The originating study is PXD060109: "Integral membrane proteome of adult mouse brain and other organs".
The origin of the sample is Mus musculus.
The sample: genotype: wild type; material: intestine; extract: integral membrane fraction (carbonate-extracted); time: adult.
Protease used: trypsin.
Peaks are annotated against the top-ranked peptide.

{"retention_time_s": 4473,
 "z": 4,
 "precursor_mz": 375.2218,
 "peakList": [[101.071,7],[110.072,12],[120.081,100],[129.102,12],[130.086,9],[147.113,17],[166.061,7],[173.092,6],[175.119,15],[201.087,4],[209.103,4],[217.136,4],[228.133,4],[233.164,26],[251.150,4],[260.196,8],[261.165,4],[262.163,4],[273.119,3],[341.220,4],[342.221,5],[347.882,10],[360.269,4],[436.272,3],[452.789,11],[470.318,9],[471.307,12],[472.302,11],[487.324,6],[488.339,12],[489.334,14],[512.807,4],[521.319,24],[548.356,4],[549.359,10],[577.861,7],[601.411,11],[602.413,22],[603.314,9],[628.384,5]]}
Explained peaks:
ion	m/z
y8(2+)	521.319
y1	175.119
immonium H	110.072
y7(2+)	452.789
y8(3+)	347.882
y9(2+)	577.861
a2	101.071
y10(2+)	628.384
y8-17(2+)	512.807
internal-GNT	273.119
Best candidate: AGNTIHAILLYRR
ID confidence: 90%
Runners-up: none found
Modifications: none
Precursor mass error: +0.3 ppm
Bond coverage: 5 of 12
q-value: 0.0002
Organism: Mus musculus
Measured neutral mass: 1496.858 Da
Order not fixed by the main ion series: A1-N3, A7-R12